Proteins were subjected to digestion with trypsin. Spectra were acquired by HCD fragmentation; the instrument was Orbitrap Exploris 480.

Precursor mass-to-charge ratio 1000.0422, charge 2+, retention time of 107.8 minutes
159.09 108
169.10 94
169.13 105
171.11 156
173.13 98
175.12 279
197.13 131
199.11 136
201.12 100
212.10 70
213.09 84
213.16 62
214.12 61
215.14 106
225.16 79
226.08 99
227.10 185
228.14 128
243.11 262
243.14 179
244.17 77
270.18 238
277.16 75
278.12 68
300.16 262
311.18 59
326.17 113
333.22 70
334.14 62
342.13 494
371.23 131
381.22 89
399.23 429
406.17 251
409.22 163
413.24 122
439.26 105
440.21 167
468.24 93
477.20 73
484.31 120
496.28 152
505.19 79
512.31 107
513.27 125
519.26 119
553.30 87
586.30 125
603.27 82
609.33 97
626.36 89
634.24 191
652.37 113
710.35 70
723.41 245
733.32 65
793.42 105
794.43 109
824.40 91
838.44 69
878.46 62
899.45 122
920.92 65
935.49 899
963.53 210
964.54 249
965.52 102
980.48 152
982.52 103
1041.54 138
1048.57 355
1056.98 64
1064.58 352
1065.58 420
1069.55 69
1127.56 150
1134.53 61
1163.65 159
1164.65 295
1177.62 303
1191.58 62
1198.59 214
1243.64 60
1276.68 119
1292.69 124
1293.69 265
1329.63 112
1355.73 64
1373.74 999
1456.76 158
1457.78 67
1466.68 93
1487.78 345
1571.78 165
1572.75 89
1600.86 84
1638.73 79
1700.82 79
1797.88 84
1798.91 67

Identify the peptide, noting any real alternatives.
VGLEINPVELPDAGVYSVK (firm)

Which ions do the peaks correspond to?
int AGV at 228.14; b3 at 270.18; int GLE at 300.16; int NPV at 311.18; int PVE at 326.17; y3 at 333.22; a4 at 371.23; b4-H2O at 381.22; b4 at 399.23; int GLEI at 413.24; int PVEL at 439.26; int NPVE at 440.21; y9++ at 468.24; a5 at 484.31; y4 at 496.28; b5 at 512.31; b6-NH3 at 609.33; b6 at 626.36; y6 at 652.37; b7 at 723.41; y9 at 935.49; y10 at 1048.57; y11 at 1177.62; b12 at 1276.68; y13-H2O at 1355.73; y13 at 1373.74; y14 at 1487.78; y15 at 1600.86

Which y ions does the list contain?
y3, y4, y6, y9, y10, y11, y13, y14 and y15.